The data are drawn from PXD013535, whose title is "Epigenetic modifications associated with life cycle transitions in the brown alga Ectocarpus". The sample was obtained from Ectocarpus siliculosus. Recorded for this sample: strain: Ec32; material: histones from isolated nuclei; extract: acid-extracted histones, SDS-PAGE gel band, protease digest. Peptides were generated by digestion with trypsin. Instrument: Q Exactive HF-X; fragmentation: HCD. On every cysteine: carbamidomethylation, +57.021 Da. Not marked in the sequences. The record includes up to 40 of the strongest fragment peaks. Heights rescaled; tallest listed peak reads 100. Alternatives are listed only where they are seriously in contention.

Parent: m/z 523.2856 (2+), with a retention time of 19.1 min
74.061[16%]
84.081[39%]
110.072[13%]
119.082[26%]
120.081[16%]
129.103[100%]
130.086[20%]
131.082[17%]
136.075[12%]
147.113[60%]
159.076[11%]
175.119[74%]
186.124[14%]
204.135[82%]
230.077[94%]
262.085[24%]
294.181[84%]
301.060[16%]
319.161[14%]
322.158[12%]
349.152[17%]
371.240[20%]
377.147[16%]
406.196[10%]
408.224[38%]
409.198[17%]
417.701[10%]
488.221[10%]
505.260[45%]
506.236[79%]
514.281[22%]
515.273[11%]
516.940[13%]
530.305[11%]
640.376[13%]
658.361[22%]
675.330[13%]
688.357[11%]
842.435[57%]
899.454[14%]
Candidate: RTIPATSDGK (confident, 99%)
Modified residues: none
Molecular formula: C43H76N14O16
Calculated monoisotopic mass: 1044.5564 Da
Bonds covered: 5 of 9
Protein match: Photosystem II extrinsic protein V (psbV, D1J771)
Location: 32-41
Organism: Ectocarpus siliculosus
Neutral mass: 1044.557 Da
Specificity: one end was not made by the enzyme
Order not shown by the fragments: R1-I3, P4-T6
Ion assignments: {"74.06": "immonium T", "84.08": "immonium K-17", "129.10": "y1-18", "130.09": "y1-17", "147.11": "y1", "186.12": "y2-18", "204.14": "y2", "319.16": "y3", "371.24": "b3", "406.20": "y4", "514.28": "parent-18^2", "640.38": "b6", "675.33": "y7", "842.44": "b8", "899.45": "b9"}